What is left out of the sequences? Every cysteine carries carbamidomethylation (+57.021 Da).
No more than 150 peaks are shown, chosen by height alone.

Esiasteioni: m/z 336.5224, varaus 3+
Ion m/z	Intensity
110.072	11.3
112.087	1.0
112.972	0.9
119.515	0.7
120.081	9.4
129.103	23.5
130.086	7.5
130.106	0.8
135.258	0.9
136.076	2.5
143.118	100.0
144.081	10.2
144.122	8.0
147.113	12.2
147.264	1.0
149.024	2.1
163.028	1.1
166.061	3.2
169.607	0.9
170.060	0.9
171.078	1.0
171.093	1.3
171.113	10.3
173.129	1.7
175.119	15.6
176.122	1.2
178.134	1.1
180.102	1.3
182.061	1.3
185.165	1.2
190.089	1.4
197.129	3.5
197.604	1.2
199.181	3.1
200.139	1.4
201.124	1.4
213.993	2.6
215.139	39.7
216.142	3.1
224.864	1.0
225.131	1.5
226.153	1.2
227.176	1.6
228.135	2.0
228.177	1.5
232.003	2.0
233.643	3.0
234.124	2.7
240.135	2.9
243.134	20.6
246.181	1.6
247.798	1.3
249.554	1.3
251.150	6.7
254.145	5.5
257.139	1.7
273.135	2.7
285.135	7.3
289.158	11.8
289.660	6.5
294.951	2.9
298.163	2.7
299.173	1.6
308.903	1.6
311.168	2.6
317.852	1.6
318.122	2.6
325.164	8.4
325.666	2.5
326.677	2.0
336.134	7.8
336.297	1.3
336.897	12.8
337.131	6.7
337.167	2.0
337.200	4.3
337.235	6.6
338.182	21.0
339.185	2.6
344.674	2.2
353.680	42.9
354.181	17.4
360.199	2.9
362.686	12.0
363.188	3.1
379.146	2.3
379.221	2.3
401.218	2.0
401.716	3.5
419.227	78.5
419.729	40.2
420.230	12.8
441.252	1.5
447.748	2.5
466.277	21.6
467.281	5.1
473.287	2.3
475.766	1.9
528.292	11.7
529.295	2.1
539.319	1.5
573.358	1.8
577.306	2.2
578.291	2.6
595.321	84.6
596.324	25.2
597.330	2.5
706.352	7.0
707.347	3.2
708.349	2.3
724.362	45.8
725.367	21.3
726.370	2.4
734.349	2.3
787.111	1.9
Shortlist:
* GLLEEKYR: 99%
Modified residues: none; Molecular formula: C45H74N12O14; Theoretical neutral mass: 1006.5447 Da; Error: +0.6 ppm; Intensity explained: 72%; Cleavages seen: 7 of 7; Protein match: Utrophin (UTRN, P46939); Position in protein: 2966-2973; Organism: Homo sapiens; Observed mass: 1006.545 Da; Order taken from the database: none
Ion assignments:
immonium R-NH3 112.087
immonium Y 136.076
a_2+ 143.118
a_2+ 13C 144.122
b_2+ 171.113
y_1+ 175.119
y_1+ 13C 176.122
int. LL-CO 199.181
int. LE-CO 215.139
int. LE-CO 13C 216.142
y_3-NH3++ 225.131
int. LL 227.176
y_3++ 233.643
int. LE 243.134
y_4-H2O++ 289.158
y_4-H2O++ 13C 289.660
y_4++ 298.163
y_2+ 338.182
y_2+ 13C 339.185
y_5-H2O++ 353.680
y_5-H2O++ 13C 354.181
y_5++ 362.686
y_5++ 13C 363.188
y_6++ 419.227
y_6++ 13C 419.729
y_6++ 13C2 420.230
y_3+ 466.277
y_3+ 13C 467.281
y_7++ 475.766
y_4-H2O+ 577.306
y_4-NH3+ 578.291
y_4+ 595.321
y_4+ 13C 596.324
y_4+ 13C2 597.330
y_5-H2O+ 706.352
y_5+ 724.362
y_5+ 13C 725.367
y_5+ 13C2 726.370

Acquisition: The sample comes from Homo sapiens. The proteins were cleaved with trypsin. Fragmentation was carried out by HCD.